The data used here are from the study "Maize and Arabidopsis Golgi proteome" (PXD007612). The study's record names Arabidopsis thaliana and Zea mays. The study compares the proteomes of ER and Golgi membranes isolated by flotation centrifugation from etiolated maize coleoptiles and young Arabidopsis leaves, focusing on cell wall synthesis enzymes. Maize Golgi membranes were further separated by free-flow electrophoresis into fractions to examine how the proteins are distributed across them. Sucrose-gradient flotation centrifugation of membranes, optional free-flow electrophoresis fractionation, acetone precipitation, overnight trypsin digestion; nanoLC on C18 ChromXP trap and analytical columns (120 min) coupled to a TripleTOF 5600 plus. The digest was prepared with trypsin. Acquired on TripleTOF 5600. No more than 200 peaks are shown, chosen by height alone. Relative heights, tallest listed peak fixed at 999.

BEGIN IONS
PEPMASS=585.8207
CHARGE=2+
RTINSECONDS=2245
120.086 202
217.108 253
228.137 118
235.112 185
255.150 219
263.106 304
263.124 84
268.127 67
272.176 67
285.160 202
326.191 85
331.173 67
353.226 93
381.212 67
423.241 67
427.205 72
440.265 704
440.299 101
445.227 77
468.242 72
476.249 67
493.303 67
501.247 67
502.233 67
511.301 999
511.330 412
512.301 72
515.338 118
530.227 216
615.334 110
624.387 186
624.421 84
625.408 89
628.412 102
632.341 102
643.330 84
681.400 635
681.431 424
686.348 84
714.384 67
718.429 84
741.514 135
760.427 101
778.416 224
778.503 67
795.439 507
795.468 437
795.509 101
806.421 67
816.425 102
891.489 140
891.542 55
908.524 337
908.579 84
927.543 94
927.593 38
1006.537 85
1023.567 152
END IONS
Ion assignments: 511.301 is y5, 440.265 is y4, 681.400 is y7, 795.439 is y8, 908.524 is y9, 263.106 is b2, 778.416 is y8-NH3, 255.150 is y2-NH3, 530.227 is b5-NH3, 120.086 is a1, 285.160 is int(LNG), 624.387 is y6, 235.112 is a2, 1023.567 is y10, 891.489 is y9-NH3, 228.137 is int(LN), 353.226 is int(IAPA), 326.191 is y3-NH3, 1006.537 is y10-NH3, 643.330 is b6-NH3, 512.301 is y5+i, 272.176 is y2, 423.241 is y4-NH3
Likeliest peptide: FDLNGIAPAPR
P(correct): 0.99
Chemical formula: C53H83N15O15 | Error: +6.4 ppm | Intensity explained: 59% | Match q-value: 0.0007 | Order taken from the database: P8-A9, P10-R11